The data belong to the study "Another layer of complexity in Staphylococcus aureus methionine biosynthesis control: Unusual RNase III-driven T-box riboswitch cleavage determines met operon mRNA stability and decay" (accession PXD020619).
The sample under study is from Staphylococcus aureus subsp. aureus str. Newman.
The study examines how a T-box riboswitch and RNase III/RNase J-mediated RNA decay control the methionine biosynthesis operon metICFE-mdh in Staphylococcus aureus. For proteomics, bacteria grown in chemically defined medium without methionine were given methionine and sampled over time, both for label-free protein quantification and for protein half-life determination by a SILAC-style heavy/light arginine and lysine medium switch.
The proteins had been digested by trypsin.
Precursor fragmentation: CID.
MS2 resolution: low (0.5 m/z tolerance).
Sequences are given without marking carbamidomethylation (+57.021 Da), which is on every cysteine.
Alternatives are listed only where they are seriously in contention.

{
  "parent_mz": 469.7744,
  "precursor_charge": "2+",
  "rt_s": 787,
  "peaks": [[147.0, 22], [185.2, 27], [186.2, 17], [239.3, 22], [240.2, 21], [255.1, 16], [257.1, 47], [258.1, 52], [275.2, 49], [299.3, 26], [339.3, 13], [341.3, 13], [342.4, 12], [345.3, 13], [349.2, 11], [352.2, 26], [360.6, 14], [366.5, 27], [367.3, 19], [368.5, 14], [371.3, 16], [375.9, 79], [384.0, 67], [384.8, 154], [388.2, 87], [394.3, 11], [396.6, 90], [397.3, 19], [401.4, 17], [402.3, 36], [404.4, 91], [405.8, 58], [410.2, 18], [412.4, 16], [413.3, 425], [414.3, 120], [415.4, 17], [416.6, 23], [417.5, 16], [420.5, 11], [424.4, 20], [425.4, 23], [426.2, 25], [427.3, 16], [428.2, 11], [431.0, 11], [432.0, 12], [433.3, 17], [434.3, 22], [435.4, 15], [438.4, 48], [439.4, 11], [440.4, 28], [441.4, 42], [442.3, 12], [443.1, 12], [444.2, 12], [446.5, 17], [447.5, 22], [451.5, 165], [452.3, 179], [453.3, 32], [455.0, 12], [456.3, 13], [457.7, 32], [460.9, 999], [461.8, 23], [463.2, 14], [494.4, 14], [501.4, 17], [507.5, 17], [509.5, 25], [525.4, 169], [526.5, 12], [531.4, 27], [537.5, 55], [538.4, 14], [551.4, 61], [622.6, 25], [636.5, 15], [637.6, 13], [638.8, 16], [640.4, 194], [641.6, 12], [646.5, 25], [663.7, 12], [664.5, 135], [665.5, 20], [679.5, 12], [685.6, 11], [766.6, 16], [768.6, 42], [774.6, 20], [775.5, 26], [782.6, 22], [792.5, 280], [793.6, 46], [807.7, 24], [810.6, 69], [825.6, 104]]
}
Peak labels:
* 275.2 = y(2) +QK
* 388.2 = y(3) +I
* 525.4 = y(4) +H
* 640.4 = y(5) +D
* 768.6 = y(6) +K
* 384.8 = y(6)²⁺
* 825.6 = y(7) +G
* 413.3 = y(7)²⁺
* 299.3 = b(3) +IGK
* 414.3 = b(4) +D
* 551.4 = b(5) +H
* 664.5 = b(6) +I
* 792.5 = b(7) +Q
* 404.4 = y(7)-H2O²⁺
* 646.5 = b(6)-H2O
* 775.5 = b(7)-NH3
* 460.9 = p-H2O²⁺
* 415.4 = b(4) isotope
* 526.5 = y(4) isotope
* 641.6 = y(5) isotope
* 665.5 = b(6) isotope
* 793.6 = b(7) isotope
Best match: IGKDHIQK
Reliability: 0.99
Modified residues: none; Monoisotopic mass: 937.5345 Da; Mass error: -0.3 ppm; Share of listed intensity explained: 59%; Backbone bonds with an ion: 7 of 7; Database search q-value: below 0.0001; Protein match: Uncharacterized protein (NWMN_0948, A0A0H3KFN5); Protein's organism: Staphylococcus aureus; Measured neutral mass: 937.534 Da; Residues the ladder does not order: none